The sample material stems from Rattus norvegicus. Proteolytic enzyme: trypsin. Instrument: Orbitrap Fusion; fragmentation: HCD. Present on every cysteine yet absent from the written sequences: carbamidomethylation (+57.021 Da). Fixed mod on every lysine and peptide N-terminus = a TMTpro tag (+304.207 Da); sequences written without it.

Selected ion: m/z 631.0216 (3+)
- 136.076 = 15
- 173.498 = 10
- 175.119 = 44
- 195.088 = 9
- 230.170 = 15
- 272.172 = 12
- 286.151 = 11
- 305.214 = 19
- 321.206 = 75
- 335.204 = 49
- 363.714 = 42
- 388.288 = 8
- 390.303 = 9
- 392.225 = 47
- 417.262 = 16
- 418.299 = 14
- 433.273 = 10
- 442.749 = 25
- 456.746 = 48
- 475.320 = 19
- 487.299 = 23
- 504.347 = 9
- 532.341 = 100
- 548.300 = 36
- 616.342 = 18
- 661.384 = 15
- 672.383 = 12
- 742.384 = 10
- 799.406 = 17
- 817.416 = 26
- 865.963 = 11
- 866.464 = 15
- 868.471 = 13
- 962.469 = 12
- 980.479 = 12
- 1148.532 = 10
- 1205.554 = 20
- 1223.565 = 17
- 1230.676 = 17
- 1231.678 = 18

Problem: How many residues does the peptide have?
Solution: 11 residues.

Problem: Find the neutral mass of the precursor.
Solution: Taking the proton mass 1.00728 off the m/z and then multiplying by 3 gives 1890.043 Da.

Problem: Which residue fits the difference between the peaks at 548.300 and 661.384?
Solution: Observed 113.084, residue mass 113.084, matched to leucine or isoleucine (L/I).

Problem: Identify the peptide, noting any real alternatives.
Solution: QDLPNADEKPR
Reliability: 0.99

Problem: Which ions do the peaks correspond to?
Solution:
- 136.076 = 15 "?"
- 173.498 = 10 "?"
- 175.119 = 44 "y1"
- 195.088 = 9 "?"
- 230.170 = 15 "?"
- 272.172 = 12 "y2"
- 286.151 = 11 "?"
- 305.214 = 19 "tag ion"
- 321.206 = 75 "?"
- 335.204 = 49 "?"
- 363.714 = 42 "?"
- 388.288 = 8 "?"
- 390.303 = 9 "?"
- 392.225 = 47 "?"
- 417.262 = 16 "y4^2+"
- 418.299 = 14 "?"
- 433.273 = 10 "b1"
- 442.749 = 25 "?"
- 456.746 = 48 "?"
- 475.320 = 19 "?"
- 487.299 = 23 "?"
- 504.347 = 9 "?"
- 532.341 = 100 "?"
- 548.300 = 36 "b2"
- 616.342 = 18 "?"
- 661.384 = 15 "b3"
- 672.383 = 12 "y9^2+"
- 742.384 = 10 "?"
- 799.406 = 17 "?"
- 817.416 = 26 "?"
- 865.963 = 11 "?"
- 866.464 = 15 "?"
- 868.471 = 13 "?"
- 962.469 = 12 "?"
- 980.479 = 12 "?"
- 1148.532 = 10 "?"
- 1205.554 = 20 "?"
- 1223.565 = 17 "?"
- 1230.676 = 17 "y8"
- 1231.678 = 18 "y8 isotope"